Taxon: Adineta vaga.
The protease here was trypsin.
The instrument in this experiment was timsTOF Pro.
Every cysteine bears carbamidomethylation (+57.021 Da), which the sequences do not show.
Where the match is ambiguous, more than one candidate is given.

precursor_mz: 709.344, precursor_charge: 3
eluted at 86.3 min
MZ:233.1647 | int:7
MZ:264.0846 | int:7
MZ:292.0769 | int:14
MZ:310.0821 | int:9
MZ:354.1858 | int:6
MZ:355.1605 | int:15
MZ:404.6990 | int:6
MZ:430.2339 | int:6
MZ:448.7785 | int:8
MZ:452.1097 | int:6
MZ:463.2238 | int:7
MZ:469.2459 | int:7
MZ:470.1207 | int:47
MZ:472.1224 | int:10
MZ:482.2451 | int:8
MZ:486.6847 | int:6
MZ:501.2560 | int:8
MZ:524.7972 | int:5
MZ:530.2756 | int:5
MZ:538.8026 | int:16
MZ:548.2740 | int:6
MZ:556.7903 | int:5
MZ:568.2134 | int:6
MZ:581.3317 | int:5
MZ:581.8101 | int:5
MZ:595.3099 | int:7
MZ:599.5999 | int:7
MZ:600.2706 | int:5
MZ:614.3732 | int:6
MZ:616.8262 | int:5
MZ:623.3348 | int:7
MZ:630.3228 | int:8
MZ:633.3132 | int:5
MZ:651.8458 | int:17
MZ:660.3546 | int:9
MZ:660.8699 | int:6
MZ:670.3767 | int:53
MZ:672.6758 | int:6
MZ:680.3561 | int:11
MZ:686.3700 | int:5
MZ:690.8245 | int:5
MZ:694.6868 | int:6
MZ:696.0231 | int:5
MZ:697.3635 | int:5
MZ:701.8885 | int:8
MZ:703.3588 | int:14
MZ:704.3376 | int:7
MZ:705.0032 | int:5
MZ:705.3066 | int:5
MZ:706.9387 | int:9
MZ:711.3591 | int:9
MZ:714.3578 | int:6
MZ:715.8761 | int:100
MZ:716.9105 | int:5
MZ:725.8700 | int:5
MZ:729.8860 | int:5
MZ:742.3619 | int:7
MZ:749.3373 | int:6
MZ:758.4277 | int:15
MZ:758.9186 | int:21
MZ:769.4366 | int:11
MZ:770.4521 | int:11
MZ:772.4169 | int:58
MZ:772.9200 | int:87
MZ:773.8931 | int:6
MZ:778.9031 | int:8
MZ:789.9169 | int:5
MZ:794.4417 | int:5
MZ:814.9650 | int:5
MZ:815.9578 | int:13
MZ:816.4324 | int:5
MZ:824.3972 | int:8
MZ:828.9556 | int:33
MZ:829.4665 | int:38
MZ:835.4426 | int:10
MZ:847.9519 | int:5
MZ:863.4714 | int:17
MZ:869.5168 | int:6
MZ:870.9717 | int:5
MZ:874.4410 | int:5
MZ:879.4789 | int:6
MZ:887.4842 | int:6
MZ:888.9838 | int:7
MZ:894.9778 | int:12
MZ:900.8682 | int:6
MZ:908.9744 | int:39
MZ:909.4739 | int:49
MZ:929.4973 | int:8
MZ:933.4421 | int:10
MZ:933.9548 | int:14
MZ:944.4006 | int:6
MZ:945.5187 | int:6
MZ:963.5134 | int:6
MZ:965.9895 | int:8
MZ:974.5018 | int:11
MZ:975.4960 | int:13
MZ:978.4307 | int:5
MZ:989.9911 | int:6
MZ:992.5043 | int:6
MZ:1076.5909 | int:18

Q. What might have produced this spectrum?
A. IFSDLHIHIPEQLICMC
Confidence: 99%

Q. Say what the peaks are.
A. 233.1647 [a2] | 292.0769 [y2-H2O] | 355.1605 [internal PEQ] | 452.1097 [y3-H2O] | 463.2238 [b4] | 470.1207 [y3] | 538.8026 [b9²⁺] | 581.3317 [internal PEQLI] | 651.8458 [b11²⁺] | 715.8761 [b12²⁺] | 772.4169 [b13²⁺] | 772.9200 [b13²⁺ iso1] | 828.9556 [b14²⁺] | 908.9744 [b15²⁺] | 909.4739 [b15²⁺ iso1] | 933.4421 [y15²⁺] | 963.5134 [b8] | 965.9895 [b16-NH3²⁺] | 974.5018 [b16²⁺] | 1076.5909 [b9]

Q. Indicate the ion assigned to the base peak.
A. The peak at m/z 715.8761 is assigned to b12²⁺, which represents the first 12 residues (IFSDLHIHIPEQ), charge 2+.

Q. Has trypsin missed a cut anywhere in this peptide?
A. None were missed.

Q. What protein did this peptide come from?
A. Hypoxanthine phosphoribosyltransferase (EDS130_LOCUS19113, A0A814YKE1, Adineta ricciae), residues 63 to 79; number of other genes with the same peptide: 6.